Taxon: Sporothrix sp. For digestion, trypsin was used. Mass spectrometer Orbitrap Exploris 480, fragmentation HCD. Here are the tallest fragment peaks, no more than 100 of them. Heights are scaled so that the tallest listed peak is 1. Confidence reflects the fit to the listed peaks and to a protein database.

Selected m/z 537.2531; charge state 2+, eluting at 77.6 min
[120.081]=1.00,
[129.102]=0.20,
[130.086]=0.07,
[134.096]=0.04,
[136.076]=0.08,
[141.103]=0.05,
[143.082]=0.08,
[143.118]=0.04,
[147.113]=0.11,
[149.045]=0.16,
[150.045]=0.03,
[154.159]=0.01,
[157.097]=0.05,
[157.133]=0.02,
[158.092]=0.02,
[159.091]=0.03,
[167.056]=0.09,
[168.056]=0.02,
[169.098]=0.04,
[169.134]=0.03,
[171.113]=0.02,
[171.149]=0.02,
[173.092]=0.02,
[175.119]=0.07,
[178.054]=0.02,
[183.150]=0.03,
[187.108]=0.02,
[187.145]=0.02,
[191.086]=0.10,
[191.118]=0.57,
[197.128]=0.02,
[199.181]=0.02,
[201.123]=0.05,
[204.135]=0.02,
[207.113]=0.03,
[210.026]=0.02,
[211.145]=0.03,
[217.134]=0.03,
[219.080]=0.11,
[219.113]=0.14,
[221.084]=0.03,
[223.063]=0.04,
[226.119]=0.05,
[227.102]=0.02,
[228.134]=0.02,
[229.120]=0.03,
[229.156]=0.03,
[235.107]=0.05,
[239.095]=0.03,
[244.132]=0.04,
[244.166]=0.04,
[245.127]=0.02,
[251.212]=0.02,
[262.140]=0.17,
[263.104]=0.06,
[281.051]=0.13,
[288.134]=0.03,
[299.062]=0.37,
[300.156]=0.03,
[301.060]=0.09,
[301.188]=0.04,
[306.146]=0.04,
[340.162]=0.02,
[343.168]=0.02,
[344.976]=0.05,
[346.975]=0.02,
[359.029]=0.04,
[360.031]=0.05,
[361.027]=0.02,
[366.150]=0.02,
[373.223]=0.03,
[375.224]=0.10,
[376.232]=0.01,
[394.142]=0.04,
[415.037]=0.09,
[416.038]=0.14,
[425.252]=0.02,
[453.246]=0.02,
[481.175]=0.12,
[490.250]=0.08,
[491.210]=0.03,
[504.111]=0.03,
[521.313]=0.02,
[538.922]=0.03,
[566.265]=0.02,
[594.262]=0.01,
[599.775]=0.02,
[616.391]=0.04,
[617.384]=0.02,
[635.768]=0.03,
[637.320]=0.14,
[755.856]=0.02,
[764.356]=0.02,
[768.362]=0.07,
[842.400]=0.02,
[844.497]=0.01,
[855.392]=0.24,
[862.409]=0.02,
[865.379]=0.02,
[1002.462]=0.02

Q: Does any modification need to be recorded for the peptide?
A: No reportable modification.

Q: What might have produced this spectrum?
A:
1. AFSMFDIDK 0.99

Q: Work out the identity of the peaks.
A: immonium F at 120.081, y1-H2O at 129.102, y1-NH3 at 130.086, y1 at 147.113, internal-SM-CO at 191.086, a2 at 191.118, internal-DI-CO at 201.123, internal-FS-CO at 207.113, internal-SM at 219.080, b2 at 219.113, internal-DI at 229.120, internal-FS at 235.107, y2-H2O at 244.132, y2 at 262.140, internal-FD at 263.104, b3-H2O at 288.134, b3 at 306.146, internal-FSM at 366.150, y3 at 375.224, internal-MFD at 394.142, internal-SMFD at 481.175, y4 at 490.250, internal-FDID at 491.210, y5 at 637.320, y6 at 768.362, y7 at 855.392, y8 at 1002.462

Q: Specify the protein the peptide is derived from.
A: Arginase (CAR1, A0ABP0B404, Sporothrix eucalyptigena), residues 223 to 231; it is shared, with other genes numbering 1.

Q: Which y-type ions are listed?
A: y1, y2, y3, y4, y5, y6, y7 and y8.

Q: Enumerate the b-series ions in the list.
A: b2 and b3.

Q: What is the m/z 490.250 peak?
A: It is y4 at m/z 490.250: the last 4 residues (DIDK), charge 1+.